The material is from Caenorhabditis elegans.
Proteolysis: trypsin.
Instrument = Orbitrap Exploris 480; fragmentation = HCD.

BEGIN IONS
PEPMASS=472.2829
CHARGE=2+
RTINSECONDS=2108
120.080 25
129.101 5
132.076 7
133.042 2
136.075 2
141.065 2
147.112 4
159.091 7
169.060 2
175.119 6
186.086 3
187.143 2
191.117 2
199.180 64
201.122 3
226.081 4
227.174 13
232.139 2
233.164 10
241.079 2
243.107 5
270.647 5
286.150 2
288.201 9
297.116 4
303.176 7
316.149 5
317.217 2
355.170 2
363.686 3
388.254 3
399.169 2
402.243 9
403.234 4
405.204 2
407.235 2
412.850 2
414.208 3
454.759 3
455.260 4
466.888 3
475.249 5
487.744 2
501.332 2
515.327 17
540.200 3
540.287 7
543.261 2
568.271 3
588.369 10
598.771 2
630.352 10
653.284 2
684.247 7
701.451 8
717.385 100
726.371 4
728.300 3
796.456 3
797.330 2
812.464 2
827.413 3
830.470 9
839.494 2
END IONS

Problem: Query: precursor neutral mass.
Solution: That works out to 942.551 Da: (m/z − 1.00728) × 2.

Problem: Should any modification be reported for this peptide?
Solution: No.

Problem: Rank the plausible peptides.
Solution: LISDLVAGR
Chance of being right: 0.99

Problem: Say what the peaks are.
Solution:
mz,ion
717.385,y7
199.180,a2
515.327,y5
227.174,b2
630.352,y6
830.470,y8
402.243,y4
303.176,y3
175.119,y1
316.149,ISD internal
201.122,IS internal
232.139,y2
812.464,y8-18
286.150,y3-17